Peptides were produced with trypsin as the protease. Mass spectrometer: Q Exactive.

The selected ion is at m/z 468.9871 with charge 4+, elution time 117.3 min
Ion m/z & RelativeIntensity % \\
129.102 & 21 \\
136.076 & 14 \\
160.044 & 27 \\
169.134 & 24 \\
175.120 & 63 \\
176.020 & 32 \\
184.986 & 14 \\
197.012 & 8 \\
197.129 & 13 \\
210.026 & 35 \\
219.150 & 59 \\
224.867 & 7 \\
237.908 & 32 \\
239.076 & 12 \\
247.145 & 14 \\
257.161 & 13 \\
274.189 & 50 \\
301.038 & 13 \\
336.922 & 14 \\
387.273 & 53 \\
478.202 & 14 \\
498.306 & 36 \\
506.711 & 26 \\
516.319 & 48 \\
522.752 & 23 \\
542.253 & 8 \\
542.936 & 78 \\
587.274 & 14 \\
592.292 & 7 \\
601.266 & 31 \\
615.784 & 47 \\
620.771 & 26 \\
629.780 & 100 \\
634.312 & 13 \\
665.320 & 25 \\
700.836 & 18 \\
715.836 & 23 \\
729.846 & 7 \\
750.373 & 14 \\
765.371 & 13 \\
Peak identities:
  175.120 y1
  219.150 a2
  387.273 y3
  274.189 y2
  516.319 y4
  498.306 y4-H2O
  715.836 y12^2
  136.076 immonium Y
  247.145 b2
  257.161 y2-NH3
  634.312 y11^2
  765.371 y13^2
  542.253 y9^2
Peptide: VFPVYSPMIEGVEIVR + a calcium ion in place of two protons (+37.947 Da) (site open) (good)
Observed mass: 1871.919 Da